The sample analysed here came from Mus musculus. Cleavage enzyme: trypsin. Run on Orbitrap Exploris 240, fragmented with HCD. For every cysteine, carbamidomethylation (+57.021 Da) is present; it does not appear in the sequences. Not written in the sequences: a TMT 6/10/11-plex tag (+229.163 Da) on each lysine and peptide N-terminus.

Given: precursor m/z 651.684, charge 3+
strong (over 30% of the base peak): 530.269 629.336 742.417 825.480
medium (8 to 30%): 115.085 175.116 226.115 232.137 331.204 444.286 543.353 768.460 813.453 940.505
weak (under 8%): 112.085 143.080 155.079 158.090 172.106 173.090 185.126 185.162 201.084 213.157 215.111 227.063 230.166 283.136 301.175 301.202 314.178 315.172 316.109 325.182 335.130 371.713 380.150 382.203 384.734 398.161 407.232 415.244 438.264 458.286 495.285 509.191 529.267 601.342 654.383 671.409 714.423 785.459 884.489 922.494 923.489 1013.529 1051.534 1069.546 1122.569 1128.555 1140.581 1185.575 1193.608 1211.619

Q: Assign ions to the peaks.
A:
m/z 175.116: y1
m/z 232.137: y2
m/z 331.204: y3
m/z 444.286: y4
m/z 543.353: y5
m/z 671.409: y6
m/z 768.460: y7
m/z 384.734: y7++
m/z 825.480: y8
m/z 940.505: y9
m/z 1069.546: y10
m/z 1140.581: y11
m/z 1211.619: y12
m/z 301.202: b1
m/z 415.244: b2
m/z 530.269: b3
m/z 629.336: b4
m/z 742.417: b5
m/z 813.453: b6
m/z 884.489: b7
m/z 1013.529: b8
m/z 1128.555: b9
m/z 1185.575: b10
m/z 158.090: y1-NH3
m/z 215.111: y2-NH3
m/z 314.178: y3-NH3
m/z 654.383: y6-NH3
m/z 922.494: y9-H2O
m/z 1051.534: y10-H2O
m/z 1122.569: y11-H2O
m/z 1193.608: y12-H2O
m/z 601.342: a4
m/z 714.423: a5
m/z 785.459: a6
m/z 115.085: internal AA-CO
m/z 143.080: internal AA
m/z 155.079: internal GP
m/z 173.090: internal AE-CO
m/z 185.126: internal IA
m/z 185.162: internal VI-CO
m/z 201.084: internal AE
m/z 213.157: internal VI
m/z 226.115: internal PQ
m/z 283.136: internal GPQ
m/z 316.109: internal AED
m/z 325.182: internal PQV
m/z 382.203: internal GPQV
m/z 398.161: internal DGPQ
m/z 438.264: internal PQVL
m/z 112.085: imm R-NH3
m/z 230.166: whole tag
m/z 923.489: y9-H2O iso1

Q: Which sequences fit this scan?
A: {"ANDVIAAEDGPQVLVGR": 0.99}

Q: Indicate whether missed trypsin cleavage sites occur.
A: The peptide contains none.

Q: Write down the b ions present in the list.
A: b1, b2, b3, b4, b5, b6, b7, b8, b9 and b10.